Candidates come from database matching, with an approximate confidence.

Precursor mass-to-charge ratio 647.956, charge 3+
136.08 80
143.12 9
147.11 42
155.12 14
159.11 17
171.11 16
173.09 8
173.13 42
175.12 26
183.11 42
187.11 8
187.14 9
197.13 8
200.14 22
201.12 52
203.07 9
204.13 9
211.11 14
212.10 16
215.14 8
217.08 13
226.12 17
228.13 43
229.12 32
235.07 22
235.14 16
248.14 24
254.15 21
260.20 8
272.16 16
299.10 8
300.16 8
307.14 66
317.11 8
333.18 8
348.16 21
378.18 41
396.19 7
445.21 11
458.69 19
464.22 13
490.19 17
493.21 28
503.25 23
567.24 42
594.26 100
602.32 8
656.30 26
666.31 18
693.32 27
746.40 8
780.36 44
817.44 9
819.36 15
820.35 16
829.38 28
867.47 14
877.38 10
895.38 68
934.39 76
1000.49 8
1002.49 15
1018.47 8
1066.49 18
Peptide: GGSDKPNYDIDSVTDAC(+57.02)K [99%]
Modified residues: carbamidomethylation on C17 | Formula: C79H124N22O33S | Theoretical neutral mass: 1940.8422 Da | Backbone bonds with an ion: 13 of 17 | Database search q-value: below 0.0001 | Source protein: Phospho-2-dehydro-3-deoxyheptonate aldolase (aroH, B6EN02) | Position in protein: 235-252 | Organism: Aliivibrio salmonicida
Interpreted peaks:
136.08 80 immonium Y
143.12 9 none
147.11 42 y1
155.12 14 none
159.11 17 internal-SV-CO
171.11 16 none
173.09 8 none
173.13 42 none
175.12 26 none
183.11 42 none
187.11 8 internal-SV
187.14 9 none
197.13 8 none
200.14 22 none
201.12 52 none
203.07 9 internal-SD
204.13 9 none
211.11 14 none
212.10 16 internal-PN
215.14 8 none
217.08 13 internal-TD
226.12 17 none
228.13 43 none
229.12 32 internal-DI
235.07 22 none
235.14 16 none
248.14 24 none
254.15 21 none
260.20 8 none
272.16 16 none
299.10 8 b4-H2O
300.16 8 none
307.14 66 y2
317.11 8 b4
333.18 8 none
348.16 21 none
378.18 41 y3
396.19 7 none
445.21 11 b5
458.69 19 b9-H2O(2+)
464.22 13 none
490.19 17 internal-PNYD
493.21 28 y4
503.25 23 none
567.24 42 none
594.26 100 y5
602.32 8 none
656.30 26 b7
666.31 18 none
693.32 27 y6
746.40 8 none
780.36 44 y7
817.44 9 none
819.36 15 b8
820.35 16 none
829.38 28 none
867.47 14 none
877.38 10 y8-H2O
895.38 68 y8
934.39 76 b9
1000.49 8 none
1002.49 15 none
1018.47 8 none
1066.49 18 none
Further peaks fit a co-eluting peptide: VTAVEAKEDGIYVSM(+15.99)EGK [z=3] - b2 201.12, y2 204.13, b3 272.16, y3 333.18, y5 567.24, y6 666.31, y7 829.38, b10 1000.49

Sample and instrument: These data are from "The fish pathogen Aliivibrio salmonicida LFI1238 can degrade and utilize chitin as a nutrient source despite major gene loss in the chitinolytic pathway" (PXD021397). Source species: Aliivibrio salmonicida LFI1238. Recorded for this sample: strain: LFI1238; medium: minimal medium with 1% beta-chitin as sole carbon source; time: mid-exponential phase. Digestion was done with trypsin. The mass spectrometer used was Q Exactive, with HCD as the fragmentation method.